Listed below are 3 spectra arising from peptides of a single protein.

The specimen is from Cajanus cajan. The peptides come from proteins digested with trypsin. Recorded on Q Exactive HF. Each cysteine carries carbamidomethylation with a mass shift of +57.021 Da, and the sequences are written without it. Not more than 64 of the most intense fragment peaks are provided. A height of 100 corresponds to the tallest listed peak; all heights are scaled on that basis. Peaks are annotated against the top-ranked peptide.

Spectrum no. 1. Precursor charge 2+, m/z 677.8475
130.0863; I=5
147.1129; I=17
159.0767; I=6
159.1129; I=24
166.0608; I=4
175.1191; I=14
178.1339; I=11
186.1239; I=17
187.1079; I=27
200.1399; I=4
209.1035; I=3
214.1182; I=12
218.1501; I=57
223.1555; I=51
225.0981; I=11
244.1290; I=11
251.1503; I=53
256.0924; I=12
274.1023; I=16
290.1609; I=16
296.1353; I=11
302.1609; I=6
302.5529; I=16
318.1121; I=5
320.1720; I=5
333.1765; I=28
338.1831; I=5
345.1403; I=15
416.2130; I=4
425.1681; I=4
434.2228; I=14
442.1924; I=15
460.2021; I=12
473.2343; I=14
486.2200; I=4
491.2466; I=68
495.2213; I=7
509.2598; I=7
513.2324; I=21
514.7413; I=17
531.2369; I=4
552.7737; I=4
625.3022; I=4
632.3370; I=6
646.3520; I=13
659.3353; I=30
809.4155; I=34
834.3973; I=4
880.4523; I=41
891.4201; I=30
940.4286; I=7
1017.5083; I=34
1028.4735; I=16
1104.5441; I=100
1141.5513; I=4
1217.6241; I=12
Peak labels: 175.1191 = y1; 223.1555 = a2; 251.1503 = b2; 296.1353 = internal SHA; 320.1720 = b3-H2O; 338.1831 = b3; 509.2598 = y9++; 552.7737 = y10++; 646.3520 = y6; 809.4155 = y7; 880.4523 = y8; 1017.5083 = y9; 1104.5441 = y10; 1217.6241 = y11
Peptide call: HLSHAYGTLAER (prob. 0.99)
Further peaks fit a co-eluting peptide: NVIHGSDAVESAR [z=2] - 214.1182 = b2; 632.3370 = y6; 834.3973 = y8; 891.4201 = y9; 1028.4735 = y10

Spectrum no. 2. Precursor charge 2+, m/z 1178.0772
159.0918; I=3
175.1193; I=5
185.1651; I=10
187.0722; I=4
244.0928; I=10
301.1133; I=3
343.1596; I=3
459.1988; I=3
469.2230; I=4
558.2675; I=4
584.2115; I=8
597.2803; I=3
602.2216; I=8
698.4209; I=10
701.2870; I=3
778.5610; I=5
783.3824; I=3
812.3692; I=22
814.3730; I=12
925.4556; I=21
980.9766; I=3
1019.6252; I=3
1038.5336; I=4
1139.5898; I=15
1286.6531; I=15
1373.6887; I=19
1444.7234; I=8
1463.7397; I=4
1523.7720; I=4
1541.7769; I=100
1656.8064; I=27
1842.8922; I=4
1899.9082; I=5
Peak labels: 159.0918 = immonium W; 175.1193 = y1; 185.1651 = a2; 187.0722 = internal GE; 244.0928 = internal GGE; 301.1133 = internal GGEG; 343.1596 = internal VGGE; 469.2230 = y3; 597.2803 = y4; 812.3692 = y6; 814.3730 = b8; 925.4556 = y7; 1038.5336 = y8; 1139.5898 = y9; 1286.6531 = y10; 1373.6887 = y11; 1444.7234 = y12; 1523.7720 = y13-H2O; 1541.7769 = y13; 1656.8064 = y14; 1842.8922 = y15; 1899.9082 = y16
Peptide call: IVGGEGWDPASFTILSQQYMR (prob. 0.99)

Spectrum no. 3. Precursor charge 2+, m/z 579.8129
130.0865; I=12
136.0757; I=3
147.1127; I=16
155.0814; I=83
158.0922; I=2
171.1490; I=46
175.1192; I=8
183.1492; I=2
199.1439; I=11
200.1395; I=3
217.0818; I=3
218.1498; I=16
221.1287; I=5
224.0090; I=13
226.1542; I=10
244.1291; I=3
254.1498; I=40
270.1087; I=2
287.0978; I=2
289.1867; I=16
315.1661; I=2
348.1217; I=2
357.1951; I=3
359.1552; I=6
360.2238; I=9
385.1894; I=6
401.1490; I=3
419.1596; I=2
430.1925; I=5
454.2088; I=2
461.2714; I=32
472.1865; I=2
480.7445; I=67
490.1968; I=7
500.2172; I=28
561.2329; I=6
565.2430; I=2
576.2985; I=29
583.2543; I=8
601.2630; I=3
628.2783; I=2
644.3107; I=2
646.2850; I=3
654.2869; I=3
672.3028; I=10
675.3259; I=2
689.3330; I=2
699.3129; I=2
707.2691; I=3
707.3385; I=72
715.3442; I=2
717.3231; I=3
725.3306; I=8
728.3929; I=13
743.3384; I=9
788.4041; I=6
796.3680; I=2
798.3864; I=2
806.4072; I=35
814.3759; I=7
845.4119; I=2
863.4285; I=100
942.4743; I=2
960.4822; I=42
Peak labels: 130.0865 = y1-NH3; 147.1127 = y1; 155.0814 = internal PG; 171.1490 = a2; 199.1439 = b2; 200.1395 = y2-H2O; 217.0818 = internal DT; 218.1498 = y2; 244.1291 = internal TAA; 254.1498 = internal VPG; 289.1867 = y3; 315.1661 = internal TAAA; 348.1217 = internal MDT; 359.1552 = internal DTAA; 360.2238 = y4; 385.1894 = internal PGVM; 419.1596 = internal MDTA; 461.2714 = y5; 480.7445 = y10++; 500.2172 = internal PGVMD; 576.2985 = y6; 601.2630 = internal PGVMDT; 689.3330 = y7-H2O; 707.3385 = y7; 788.4041 = y8-H2O; 806.4072 = y8; 845.4119 = y9-H2O; 863.4285 = y9; 942.4743 = y10-H2O; 960.4822 = y10
Peptide call: VVPGVMDTAAAK (prob. 0.99)

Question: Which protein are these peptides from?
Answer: Glycerol-3-phosphate dehydrogenase (KK1_029330, A0A151S2C5).

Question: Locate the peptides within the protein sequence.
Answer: IVGGEGWDPASFTILSQQYMR (472-492), VVPGVMDTAAAK (501-512), HLSHAYGTLAER (513-524).

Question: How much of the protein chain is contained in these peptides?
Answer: Coverage by residue: 45 of 629 (7%).